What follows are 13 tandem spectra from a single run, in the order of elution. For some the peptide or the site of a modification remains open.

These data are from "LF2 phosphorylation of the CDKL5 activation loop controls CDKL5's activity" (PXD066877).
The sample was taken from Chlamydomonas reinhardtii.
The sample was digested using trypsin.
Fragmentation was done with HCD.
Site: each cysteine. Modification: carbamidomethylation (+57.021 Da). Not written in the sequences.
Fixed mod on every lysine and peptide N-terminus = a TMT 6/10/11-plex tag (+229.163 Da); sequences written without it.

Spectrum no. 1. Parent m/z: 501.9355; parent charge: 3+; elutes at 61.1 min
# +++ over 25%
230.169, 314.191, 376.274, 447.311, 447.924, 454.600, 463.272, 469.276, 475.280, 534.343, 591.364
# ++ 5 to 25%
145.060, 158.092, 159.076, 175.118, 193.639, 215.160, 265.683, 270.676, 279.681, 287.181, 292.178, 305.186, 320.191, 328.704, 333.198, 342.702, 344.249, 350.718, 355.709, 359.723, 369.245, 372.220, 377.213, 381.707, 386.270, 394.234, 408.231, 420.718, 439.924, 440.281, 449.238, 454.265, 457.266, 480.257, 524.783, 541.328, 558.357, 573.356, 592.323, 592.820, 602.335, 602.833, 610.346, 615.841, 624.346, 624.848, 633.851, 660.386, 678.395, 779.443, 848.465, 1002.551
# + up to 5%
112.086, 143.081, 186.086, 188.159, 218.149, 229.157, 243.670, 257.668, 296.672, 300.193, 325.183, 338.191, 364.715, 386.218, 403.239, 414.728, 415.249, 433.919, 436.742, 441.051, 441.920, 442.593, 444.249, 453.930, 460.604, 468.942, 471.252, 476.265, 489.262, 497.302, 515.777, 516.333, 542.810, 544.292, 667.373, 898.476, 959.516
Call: RATS(ph)TYLVQR - very high, 98%
Modifications: phosphorylation on S4
Mass error: +2.5 ppm
Source protein: RNB domain-containing protein (CHLRE_03g208100v5, A0A2K3DYW2)
Organism: Chlamydomonas reinhardtii
Identified fragments:
  112.086 imm. R-NH3
  158.092 y1-NH3
  175.118 y1
  193.639 b1++
  229.157 b2++
  230.169 whole tag
  270.676 b3-H2O++
  279.681 b3++
  314.191 b4-H3PO4++
  364.715 b5-H3PO4++
  381.707 y6-NH3++
  386.270 b1
  440.281 b2-NH3
  469.276 parent-H3PO4+++
  541.328 b3-NH3
  558.357 b3
  678.395 y5
  779.443 y6
  848.465 y7-H3PO4

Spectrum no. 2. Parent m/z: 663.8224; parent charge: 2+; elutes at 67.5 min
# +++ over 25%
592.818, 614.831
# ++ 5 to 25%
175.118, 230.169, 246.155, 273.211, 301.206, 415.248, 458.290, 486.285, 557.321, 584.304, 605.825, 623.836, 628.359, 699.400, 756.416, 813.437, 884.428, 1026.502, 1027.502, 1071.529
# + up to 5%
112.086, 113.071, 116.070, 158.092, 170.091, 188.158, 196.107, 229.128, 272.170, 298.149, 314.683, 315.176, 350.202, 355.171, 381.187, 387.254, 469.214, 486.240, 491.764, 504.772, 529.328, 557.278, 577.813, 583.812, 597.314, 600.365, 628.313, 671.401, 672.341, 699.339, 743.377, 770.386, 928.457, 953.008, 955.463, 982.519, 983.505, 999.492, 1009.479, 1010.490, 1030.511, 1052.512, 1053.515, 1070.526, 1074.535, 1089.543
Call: ANAAAAGGTS(ph)AR - low, 60%; ANAAAAGGT(ph)SAR - very low, 35%
Source protein: Uncharacterized protein (CHLRE_11g475600v5, A0A2K3D8B9)
Organism: Chlamydomonas reinhardtii
Identified fragments, taking the likeliest candidate:
  112.086 imm. R-NH3
  158.092 y1-NH3
  175.118 y1
  229.128 y2-NH3
  230.169 whole tag
  246.155 y2
  273.211 a1
  301.206 b1
  315.176 y3-H3PO4
  387.254 a2
  415.248 b2
  458.290 a3
  486.285 b3
  529.328 a4
  557.321 b4
  600.365 a5
  614.831 parent-H3PO4++
  628.359 b5
  671.401 a6
  672.341 y8-H3PO4
  699.400 b6
  743.377 y9-H3PO4
  756.416 b7
  813.437 b8
  928.457 y11-H3PO4
  983.505 b10-H3PO4

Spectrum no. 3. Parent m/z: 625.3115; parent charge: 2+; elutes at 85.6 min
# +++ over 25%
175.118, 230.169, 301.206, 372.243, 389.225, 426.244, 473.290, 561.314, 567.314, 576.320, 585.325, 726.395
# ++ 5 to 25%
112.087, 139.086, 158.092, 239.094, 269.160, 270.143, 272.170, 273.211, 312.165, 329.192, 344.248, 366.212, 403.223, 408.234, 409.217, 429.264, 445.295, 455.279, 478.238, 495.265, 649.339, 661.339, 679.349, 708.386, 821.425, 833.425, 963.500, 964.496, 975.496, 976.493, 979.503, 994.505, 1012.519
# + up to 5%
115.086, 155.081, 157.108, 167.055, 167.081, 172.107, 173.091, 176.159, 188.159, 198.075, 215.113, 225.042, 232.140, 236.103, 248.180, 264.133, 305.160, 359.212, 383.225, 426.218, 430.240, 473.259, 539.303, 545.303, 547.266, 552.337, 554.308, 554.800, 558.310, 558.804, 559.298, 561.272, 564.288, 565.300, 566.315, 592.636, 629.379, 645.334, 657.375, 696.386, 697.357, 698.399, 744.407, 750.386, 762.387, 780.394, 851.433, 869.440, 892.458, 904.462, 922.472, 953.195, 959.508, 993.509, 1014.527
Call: AATPSS(ph)PPGR - very high, 99%
Modifications: phosphorylation on S6
Mass error: +1.4 ppm
Source protein: Nephrocystin 3-like N-terminal domain-containing protein (CHLRE_03g159350v5, A0A2K3DW96)
Organism: Chlamydomonas reinhardtii
Identified fragments:
  112.087 imm. R-NH3
  155.081 int. PG
  157.108 y1-H2O
  158.092 y1-NH3
  173.091 int. AT
  175.118 y1
  215.113 y2-NH3
  230.169 whole tag
  232.140 y2
  270.143 int. ATP
  273.211 a1
  301.206 b1
  312.165 y3-NH3
  329.192 y3
  344.248 a2
  372.243 b2
  408.234 y4-H2O
  409.217 y4-NH3
  426.218 y9-H3PO4++
  426.244 y4
  445.295 a3
  455.279 b3-H2O
  473.290 b3
  495.265 y5-H3PO4
  552.337 b4-H2O
  576.320 parent-H3PO4++
  629.379 a5
  657.375 b5
  679.349 y7-H3PO4
  726.395 b6-H3PO4
  780.394 y8-H3PO4
  851.433 y9-H3PO4

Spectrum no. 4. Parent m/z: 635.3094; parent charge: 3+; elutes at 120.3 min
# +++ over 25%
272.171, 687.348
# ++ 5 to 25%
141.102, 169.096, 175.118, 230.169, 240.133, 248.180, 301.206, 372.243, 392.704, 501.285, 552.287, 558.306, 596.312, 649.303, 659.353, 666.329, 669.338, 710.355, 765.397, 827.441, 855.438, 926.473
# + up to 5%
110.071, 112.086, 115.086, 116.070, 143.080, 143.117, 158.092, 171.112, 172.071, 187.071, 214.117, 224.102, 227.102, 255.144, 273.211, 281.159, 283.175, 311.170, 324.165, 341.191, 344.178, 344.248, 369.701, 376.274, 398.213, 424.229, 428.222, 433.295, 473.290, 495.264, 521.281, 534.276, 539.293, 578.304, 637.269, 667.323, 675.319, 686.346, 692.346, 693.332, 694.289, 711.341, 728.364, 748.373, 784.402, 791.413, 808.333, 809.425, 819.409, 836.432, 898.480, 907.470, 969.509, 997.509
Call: AAEGEPAAAVNGPTS(ph)PR - high, 95%
Modifications: phosphorylation on S15
Mass error: +1.3 ppm
Source protein: VIT domain-containing protein (CHLRE_06g297800v5, A0A2K3DQQ3)
Organism: Chlamydomonas reinhardtii
Identified fragments:
  112.086 imm. R-NH3
  115.086 int. AA-CO
  141.102 int. PA-CO
  143.080 int. AA
  143.117 int. AV-CO
  158.092 y1-NH3
  169.096 int. PA
  171.112 int. AV
  172.071 int. NG
  175.118 y1
  187.071 int. EG
  214.117 int. VN
  227.102 int. EP
  230.169 whole tag
  240.133 int. PAA
  255.144 y2-NH3
  272.171 y2
  273.211 a1
  301.206 b1
  311.170 int. PAAA
  341.191 y3-H3PO4
  344.248 a2
  372.243 b2
  473.290 a3
  501.285 b3
  539.293 y5-H3PO4
  558.306 b4
  596.312 y6-H3PO4
  637.269 y5
  659.353 a5
  669.338 b5-H2O
  687.348 b5
  694.289 y6
  710.355 y7-H3PO4
  784.402 b6
  808.333 y7
  809.425 y8-H3PO4
  827.441 a7
  855.438 b7
  898.480 a8
  926.473 b8
  997.509 b9

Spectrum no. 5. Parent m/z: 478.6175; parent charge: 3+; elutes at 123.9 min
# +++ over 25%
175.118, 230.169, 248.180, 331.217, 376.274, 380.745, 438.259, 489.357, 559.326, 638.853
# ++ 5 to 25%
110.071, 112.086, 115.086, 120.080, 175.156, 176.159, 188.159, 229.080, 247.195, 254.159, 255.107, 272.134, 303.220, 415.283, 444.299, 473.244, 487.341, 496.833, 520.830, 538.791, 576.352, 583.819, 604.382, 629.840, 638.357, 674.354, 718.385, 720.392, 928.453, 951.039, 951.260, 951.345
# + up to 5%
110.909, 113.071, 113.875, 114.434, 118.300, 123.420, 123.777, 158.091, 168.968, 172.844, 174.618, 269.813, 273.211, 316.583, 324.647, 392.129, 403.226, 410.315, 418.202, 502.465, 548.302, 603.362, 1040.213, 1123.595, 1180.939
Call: TLDDRDLK - very high, 99%
Modifications: only the fixed ones
Mass error: +1.1 ppm
Identified fragments:
  112.086 imm. R-NH3
  230.169 whole tag
  272.134 int. DR
  303.220 a1
  331.217 b1
  376.274 y1
  380.745 y4++
  438.259 y5++
  444.299 b2
  473.244 b6++
  489.357 y2
  559.326 b3
  604.382 y3
  674.354 b4
  928.453 b6-NH3

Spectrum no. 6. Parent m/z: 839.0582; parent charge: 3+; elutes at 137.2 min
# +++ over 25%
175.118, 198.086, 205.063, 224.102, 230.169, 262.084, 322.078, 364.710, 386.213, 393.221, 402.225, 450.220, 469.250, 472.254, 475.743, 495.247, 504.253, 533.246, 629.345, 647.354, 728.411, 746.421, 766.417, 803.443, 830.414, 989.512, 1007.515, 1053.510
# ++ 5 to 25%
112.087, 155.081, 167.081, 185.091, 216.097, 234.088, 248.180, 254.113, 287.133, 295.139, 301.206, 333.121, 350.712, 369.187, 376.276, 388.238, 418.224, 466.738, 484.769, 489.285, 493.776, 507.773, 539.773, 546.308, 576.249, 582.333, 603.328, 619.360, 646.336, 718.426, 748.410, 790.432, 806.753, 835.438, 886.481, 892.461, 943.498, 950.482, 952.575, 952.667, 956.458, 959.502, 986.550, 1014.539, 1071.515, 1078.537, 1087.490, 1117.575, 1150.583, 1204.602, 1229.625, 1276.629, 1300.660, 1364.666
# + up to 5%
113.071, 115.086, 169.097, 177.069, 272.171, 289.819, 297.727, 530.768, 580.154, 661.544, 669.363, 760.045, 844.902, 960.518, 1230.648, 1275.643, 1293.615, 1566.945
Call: ASTGTVGM(ox)GAASGAPGS(ph)PSLM(ox)PNR - very high, 98%
Modifications: oxidation on M8, phosphorylation on S17 and oxidation on M21
Mass error: +3.2 ppm
Source protein: Fibrocystin-L (CHLRE_07g340450v5, A0A2K3DKH4)
Organism: Chlamydomonas reinhardtii
Identified fragments:
  112.087 imm. R-NH3
  175.118 y1
  198.086 int. ASG-H2O
  216.097 int. ASG
  230.169 whole tag
  262.084 int. GM(ox)G
  287.133 int. GAAS
  301.206 b1
  322.078 int. PGS(ph)
  333.121 int. GM(ox)GA
  369.187 y3-NH3
  386.213 y3
  388.238 b2
  450.220 y8-H3PO4++
  469.250 y4-CH4SO
  489.285 b3
  533.246 y4
  546.308 b4
  576.249 y10++
  582.333 y5-CH4SO
  619.360 a5
  629.345 b5-H2O
  646.336 y5
  647.354 b5
  669.363 y6-CH4SO
  718.426 a6
  728.411 b6-H2O
  746.421 b6
  766.417 y7-CH4SO
  803.443 b7
  830.414 y7
  886.481 b8-CH4SO
  943.498 b9-CH4SO
  950.482 b8
  956.458 y9-H3PO4
  1014.539 b10-CH4SO
  1053.510 y10-H3PO4
  1078.537 b10
  1087.490 y10-CH4SO
  1229.625 b13-CH4SO
  1293.615 b13
  1300.660 b14-CH4SO
  1364.666 b14

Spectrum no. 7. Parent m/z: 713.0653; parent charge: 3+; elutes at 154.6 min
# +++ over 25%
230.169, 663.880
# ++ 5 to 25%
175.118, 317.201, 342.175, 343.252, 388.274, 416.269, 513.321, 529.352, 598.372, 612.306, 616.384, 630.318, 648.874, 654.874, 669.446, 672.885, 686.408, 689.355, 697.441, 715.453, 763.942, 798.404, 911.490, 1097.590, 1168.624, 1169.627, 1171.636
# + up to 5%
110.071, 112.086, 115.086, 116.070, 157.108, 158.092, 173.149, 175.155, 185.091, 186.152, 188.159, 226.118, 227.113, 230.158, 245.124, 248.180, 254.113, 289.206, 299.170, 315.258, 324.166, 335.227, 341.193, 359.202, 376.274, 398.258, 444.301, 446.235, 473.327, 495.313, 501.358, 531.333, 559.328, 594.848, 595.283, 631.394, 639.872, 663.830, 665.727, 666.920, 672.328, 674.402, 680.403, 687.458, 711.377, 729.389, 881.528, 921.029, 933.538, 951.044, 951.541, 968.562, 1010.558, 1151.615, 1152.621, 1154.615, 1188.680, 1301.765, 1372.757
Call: LTS(ph)PQLAAKPVSSGSR - high, 90%
Modifications: phosphorylation on S3
Mass error: +1.5 ppm
Source protein: Uncharacterized protein (CHLRE_02g147350v5, A0A2K3E3M4)
Organism: Chlamydomonas reinhardtii
Identified fragments:
  112.086 imm. R-NH3
  157.108 y1-H2O
  158.092 y1-NH3
  175.118 y1
  230.169 whole tag
  245.124 y2-NH3
  315.258 a1
  343.252 b1
  444.301 b2
  513.321 b3-H3PO4
  559.328 y9++
  594.848 y10++
  672.328 y7-NH3
  680.403 parent-H3PO4+++
  689.355 y7
  763.942 y13++
  1188.680 y10
  1301.765 y11

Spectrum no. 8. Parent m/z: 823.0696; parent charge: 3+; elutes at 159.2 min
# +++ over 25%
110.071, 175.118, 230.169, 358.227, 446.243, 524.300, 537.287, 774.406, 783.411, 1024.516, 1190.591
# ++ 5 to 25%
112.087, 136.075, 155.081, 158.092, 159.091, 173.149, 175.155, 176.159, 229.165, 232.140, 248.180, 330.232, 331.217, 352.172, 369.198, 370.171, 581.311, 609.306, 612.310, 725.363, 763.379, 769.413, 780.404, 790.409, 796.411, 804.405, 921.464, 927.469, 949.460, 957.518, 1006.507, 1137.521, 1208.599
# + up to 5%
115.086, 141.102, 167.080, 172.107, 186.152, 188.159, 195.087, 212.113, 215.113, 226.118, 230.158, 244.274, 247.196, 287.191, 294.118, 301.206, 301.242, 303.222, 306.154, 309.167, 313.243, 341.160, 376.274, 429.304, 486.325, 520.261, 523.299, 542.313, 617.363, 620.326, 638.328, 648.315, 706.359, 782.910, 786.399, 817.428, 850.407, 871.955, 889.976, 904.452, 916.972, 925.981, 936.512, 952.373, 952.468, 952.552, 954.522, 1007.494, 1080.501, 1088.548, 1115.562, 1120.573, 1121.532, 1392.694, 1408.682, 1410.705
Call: TDYPGWMGAKPST(ph)PAHGR - moderate, 65%; TDYPGWMGAKPS(ph)TPAHGR - very low, 35%
Source protein: Uncharacterized protein (CHLRE_06g278194v5, A8J907)
Organism: Chlamydomonas reinhardtii
Identified fragments, taking the likeliest candidate:
  110.071 imm. H
  112.087 imm. R-NH3
  136.075 imm. Y
  155.081 int. PG
  158.092 y1-NH3
  159.091 imm. W
  175.118 y1
  195.087 int. HG
  215.113 y2-NH3
  230.169 whole tag
  232.140 y2
  303.222 a1
  306.154 int. PAH
  331.217 b1
  341.160 int. PGW
  352.172 y3-NH3
  369.198 y3
  429.304 int. AK
  446.243 b2
  486.325 int. GAK
  520.261 y5-NH3
  537.287 y5
  581.311 a3
  609.306 b3
  617.363 int. MGAK
  620.326 y6-H3PO4
  706.359 b4
  763.379 b5
  774.406 b10-H2O++
  783.411 b10++
  790.409 parent-H3PO4+++
  804.405 y8-H3PO4
  916.972 b13-H3PO4++
  921.464 a6
  949.460 b6
  1080.501 b7
  1137.521 b8

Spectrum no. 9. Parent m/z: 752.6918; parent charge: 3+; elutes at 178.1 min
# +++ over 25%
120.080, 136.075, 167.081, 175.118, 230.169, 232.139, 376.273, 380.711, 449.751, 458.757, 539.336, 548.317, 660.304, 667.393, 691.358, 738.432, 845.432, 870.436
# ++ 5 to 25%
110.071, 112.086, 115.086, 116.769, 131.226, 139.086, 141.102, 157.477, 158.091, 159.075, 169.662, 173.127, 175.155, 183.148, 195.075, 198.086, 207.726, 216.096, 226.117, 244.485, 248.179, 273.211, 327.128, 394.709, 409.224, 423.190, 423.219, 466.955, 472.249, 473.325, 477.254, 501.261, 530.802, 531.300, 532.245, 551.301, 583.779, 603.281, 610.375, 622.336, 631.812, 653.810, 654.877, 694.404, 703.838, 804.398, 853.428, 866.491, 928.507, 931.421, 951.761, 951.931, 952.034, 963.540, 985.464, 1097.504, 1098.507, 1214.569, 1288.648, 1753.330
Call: YTGAS(ph)PGVGATDPLGAANDGR - very high, 99%
Modifications: phosphorylation on S5
Mass error: +5.0 ppm
Source protein: non-specific serine/threonine protein kinase (CHLRE_16g661100v5, A0A2K3CTL5)
Organism: Chlamydomonas reinhardtii
Identified fragments:
  112.086 imm. R-NH3
  136.075 imm. Y
  158.091 y1-NH3
  175.118 y1
  230.169 whole tag
  232.139 y2
  532.245 y5
  551.301 b3
  603.281 y6
  622.336 b4
  660.304 y7
  691.358 b5-H3PO4
  845.432 b7-H3PO4
  870.436 y9
  985.464 y10
  1214.569 y13

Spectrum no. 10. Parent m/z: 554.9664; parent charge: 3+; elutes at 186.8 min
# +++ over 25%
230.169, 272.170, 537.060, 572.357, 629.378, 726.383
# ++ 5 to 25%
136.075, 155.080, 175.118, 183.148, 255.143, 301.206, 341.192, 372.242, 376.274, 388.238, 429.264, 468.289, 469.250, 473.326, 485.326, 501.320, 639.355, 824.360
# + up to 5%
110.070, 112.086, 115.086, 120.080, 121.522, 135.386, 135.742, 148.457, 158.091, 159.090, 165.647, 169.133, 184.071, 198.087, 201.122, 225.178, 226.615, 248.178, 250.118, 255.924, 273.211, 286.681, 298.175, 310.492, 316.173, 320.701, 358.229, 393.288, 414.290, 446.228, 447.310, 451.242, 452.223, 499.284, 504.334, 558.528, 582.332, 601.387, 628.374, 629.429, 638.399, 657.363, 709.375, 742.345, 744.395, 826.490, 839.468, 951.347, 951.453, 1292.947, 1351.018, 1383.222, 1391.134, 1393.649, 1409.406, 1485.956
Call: ASLAGPISGLQS(ph)PR - very high, 99%
Modifications: phosphorylation on S12
Mass error: +4.1 ppm
Source protein: Flagellar associated protein (CHLRE_06g285900v5, A0A2K3DQ36)
Organism: Chlamydomonas reinhardtii
Identified fragments:
  112.086 imm. R-NH3
  155.080 int. GP
  158.091 y1-NH3
  175.118 y1
  201.122 int. SL
  230.169 whole tag
  255.143 y2-NH3
  272.170 y2
  273.211 a1
  298.175 int. PIS
  301.206 b1
  341.192 y3-H3PO4
  388.238 b2
  469.250 y4-H3PO4
  473.326 a3
  501.320 b3
  572.357 b4
  582.332 y5-H3PO4
  601.387 a5
  629.378 b5
  639.355 y6-H3PO4
  726.383 y7-H3PO4
  824.360 y7
  839.468 y8-H3PO4

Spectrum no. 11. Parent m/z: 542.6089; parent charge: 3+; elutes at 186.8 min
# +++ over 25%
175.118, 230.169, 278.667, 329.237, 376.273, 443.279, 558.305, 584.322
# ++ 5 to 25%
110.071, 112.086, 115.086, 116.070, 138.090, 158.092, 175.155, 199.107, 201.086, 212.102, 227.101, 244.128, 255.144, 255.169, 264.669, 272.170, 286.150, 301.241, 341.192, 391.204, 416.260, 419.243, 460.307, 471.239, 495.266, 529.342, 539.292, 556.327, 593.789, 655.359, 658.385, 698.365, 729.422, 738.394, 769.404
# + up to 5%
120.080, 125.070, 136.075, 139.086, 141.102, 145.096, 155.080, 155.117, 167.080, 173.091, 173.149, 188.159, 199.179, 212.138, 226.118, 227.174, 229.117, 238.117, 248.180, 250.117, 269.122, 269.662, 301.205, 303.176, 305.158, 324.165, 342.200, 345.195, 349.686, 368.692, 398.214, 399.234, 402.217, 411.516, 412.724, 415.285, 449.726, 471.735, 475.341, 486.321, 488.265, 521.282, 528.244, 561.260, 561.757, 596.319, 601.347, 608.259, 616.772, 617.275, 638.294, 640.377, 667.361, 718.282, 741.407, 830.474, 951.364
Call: DGS(ph)INTAELLQR - very high, 99%
Modifications: phosphorylation on S3
Mass error: +1.5 ppm
Source protein: Guanylate cyclase domain-containing protein (CHLRE_01g030500v5, A0A2K3E6N8)
Organism: Chlamydomonas reinhardtii
Identified fragments:
  112.086 imm. R-NH3
  158.092 y1-NH3
  175.118 y1
  230.169 whole tag
  286.150 y2-NH3
  303.176 y2
  345.195 b1
  399.234 y3-NH3
  402.217 b2
  416.260 y3
  471.239 b3-H3PO4
  529.342 y4
  584.322 b4-H3PO4
  640.377 y5-H2O
  658.385 y5
  698.365 b5-H3PO4
  729.422 y6
  830.474 y7

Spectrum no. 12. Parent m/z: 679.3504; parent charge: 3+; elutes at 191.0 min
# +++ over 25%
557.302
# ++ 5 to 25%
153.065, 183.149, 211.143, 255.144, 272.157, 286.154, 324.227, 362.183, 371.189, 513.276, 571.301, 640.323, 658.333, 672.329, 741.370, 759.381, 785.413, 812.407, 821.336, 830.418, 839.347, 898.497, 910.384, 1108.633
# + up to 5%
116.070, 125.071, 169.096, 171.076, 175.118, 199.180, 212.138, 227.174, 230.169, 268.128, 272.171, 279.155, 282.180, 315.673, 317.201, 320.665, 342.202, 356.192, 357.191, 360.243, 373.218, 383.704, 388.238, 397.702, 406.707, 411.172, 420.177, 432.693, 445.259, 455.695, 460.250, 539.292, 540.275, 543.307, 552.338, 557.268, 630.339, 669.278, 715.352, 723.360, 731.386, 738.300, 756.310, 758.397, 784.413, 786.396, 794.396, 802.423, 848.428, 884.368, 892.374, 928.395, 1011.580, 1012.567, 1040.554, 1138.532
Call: SAGS(ph)GSTAPLLIDPSTPR - very high, 99%
Modifications: phosphorylation on S4
Mass error: +5.1 ppm
Source protein: Calcium-transporting ATPase (CHLRE_02g145100v5, A0A2K3E3U6)
Organism: Chlamydomonas reinhardtii
Identified fragments:
  169.096 int. AP
  175.118 y1
  183.149 int. PL-CO
  199.180 int. LL-CO
  211.143 int. PL
  227.174 int. LL
  230.169 whole tag
  255.144 y2-NH3
  272.171 y2
  279.155 y5++
  282.180 int. APL
  317.201 b1
  324.227 int. PLL
  342.202 int. LID
  356.192 y3-NH3
  360.243 a2
  373.218 y3
  388.238 b2
  445.259 b3
  460.250 y4
  539.292 y5-H2O
  540.275 y5-NH3
  552.338 int. PLLID
  557.302 y5
  571.301 b5-H3PO4
  658.333 b6-H3PO4
  669.278 b5
  672.329 y6
  738.300 b6-H2O
  756.310 b6
  759.381 b7-H3PO4
  785.413 y7
  830.418 b8-H3PO4
  839.347 b7-H2O
  898.497 y8
  910.384 b8-H2O
  928.395 b8
  1011.580 y9
  1040.554 b10-H3PO4
  1108.633 y10
  1138.532 b10

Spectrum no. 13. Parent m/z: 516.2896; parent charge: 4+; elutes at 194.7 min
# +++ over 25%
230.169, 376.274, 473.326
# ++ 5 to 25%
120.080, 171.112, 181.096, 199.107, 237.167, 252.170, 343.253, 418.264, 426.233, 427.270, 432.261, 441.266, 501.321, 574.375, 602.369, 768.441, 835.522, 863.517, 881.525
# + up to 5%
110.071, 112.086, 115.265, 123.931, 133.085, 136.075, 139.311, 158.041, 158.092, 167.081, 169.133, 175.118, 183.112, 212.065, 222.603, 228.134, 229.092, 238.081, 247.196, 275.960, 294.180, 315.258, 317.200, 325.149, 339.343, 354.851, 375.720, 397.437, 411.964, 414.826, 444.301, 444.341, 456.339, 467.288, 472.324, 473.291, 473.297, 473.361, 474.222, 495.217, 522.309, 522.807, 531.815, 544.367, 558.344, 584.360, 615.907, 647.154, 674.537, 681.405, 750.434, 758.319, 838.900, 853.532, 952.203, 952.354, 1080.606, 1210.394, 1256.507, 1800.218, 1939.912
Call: LTGTPS(ph)LPTLNNAPK - high, 95%
Modifications: phosphorylation on S6
Mass error: +0.8 ppm
Source protein: Uncharacterized protein (CHLRE_03g161550v5, A8IFZ1)
Organism: Chlamydomonas reinhardtii
Identified fragments:
  171.112 int. TP-CO
  181.096 int. TP-H2O
  199.107 int. TP
  228.134 int. LN
  229.092 int. NN
  230.169 whole tag
  237.167 y2++
  315.258 a1
  343.253 b1
  376.274 y1
  426.233 int. PTLN
  444.301 b2
  473.326 y2
  501.321 b3
  544.367 y3
  574.375 a4
  584.360 b4-H2O
  602.369 b4
  681.405 b5-H2O
  768.441 b6-H3PO4
  881.525 b7-H3PO4